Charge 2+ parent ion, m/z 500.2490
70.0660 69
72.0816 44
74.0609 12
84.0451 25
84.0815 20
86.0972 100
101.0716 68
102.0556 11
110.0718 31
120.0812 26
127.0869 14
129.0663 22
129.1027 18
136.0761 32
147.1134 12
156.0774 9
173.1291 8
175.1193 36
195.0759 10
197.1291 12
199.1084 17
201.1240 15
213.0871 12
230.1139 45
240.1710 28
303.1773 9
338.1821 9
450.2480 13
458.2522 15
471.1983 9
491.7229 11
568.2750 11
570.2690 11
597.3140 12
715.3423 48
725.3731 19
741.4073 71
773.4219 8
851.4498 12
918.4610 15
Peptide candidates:
1. EGFHVVTPN (confidence 50%)
Ions assigned:
ion	m/z
y2 +PN	230.1139
b4	471.1983
b5 +V	570.2690
y2-NH3	213.0871
a1	102.0556
immonium P	70.0660
immonium V	72.0816
immonium T	74.0609
immonium E-H2O	84.0451
immonium H	110.0718
immonium F	120.0812

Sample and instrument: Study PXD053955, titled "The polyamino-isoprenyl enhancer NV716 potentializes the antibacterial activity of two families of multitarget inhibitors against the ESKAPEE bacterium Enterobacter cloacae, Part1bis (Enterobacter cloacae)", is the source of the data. Sample species: Enterobacter cloacae. The protein sample was treated with trypsin for digestion. The instrument was Q Exactive Plus. The software merged each recognised isotope cluster into one peak at charge 1.